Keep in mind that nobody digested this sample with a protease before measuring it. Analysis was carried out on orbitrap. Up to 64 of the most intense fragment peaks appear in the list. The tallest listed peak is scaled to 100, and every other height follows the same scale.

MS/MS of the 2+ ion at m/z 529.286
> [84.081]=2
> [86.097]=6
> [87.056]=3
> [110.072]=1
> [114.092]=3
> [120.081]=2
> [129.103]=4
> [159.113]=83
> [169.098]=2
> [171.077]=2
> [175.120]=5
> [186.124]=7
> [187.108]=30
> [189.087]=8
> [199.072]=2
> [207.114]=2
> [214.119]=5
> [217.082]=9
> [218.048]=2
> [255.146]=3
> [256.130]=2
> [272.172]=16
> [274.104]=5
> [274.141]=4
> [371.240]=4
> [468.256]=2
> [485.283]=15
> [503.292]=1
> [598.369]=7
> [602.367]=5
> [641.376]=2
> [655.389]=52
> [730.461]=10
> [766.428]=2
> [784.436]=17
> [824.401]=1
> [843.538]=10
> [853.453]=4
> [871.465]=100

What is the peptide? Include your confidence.
1) SVSEGLNVPR (confidence 99%)

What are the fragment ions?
[(175.120, "y1"), (272.172, "y2"), (371.240, "y3"), (485.283, "y4"), (598.369, "y5"), (655.389, "y6"), (784.436, "y7"), (871.465, "y8"), (187.108, "b2"), (274.141, "b3"), (255.146, "y2-NH3"), (468.256, "y4-NH3"), (766.428, "y7-H2O"), (853.453, "y8-H2O"), (169.098, "b2-H2O"), (256.130, "b3-H2O"), (159.113, "a2"), (186.124, "internal NV-CO"), (189.087, "internal SE-CO"), (199.072, "internal SE-H2O"), (214.119, "internal NV"), (217.082, "internal SE"), (274.104, "internal SEG"), (86.097, "immonium L/I"), (87.056, "immonium N")]

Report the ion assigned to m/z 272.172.
m/z 272.172 = y2; the last 2 residues (PR), charge 1+.

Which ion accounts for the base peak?
For m/z 871.465, the assignment is y8: the last 8 residues (SEGLNVPR), charge 1+.